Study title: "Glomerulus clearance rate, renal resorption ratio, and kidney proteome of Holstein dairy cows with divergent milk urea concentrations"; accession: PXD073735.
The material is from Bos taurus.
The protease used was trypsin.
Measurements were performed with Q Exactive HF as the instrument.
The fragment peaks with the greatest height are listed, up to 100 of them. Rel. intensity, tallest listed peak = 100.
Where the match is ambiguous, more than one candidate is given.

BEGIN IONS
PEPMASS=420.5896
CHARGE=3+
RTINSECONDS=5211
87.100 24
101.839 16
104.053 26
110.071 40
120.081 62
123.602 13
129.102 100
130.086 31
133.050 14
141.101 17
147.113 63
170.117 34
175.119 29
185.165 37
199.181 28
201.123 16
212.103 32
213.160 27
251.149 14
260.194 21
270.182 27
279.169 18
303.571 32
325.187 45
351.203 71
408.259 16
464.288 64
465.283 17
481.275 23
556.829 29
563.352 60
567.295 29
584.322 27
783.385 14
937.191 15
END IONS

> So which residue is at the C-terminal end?
Lysine, K.

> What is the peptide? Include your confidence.
1. MKPNILVIGFK 99%

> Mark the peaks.
y1-H2O	129.102
y3	351.203
y4	464.288
y1	147.113
Imm-F	120.081
y5	563.352
internal PNI	325.187
y1-NH3	130.086
b5-NH3	567.295
b5	584.322
internal VIG	270.182
Imm-M	104.053

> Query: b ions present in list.
b5.

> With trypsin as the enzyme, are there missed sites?
Zero missed sites.

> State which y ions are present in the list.
y1, y3, y4 and y5.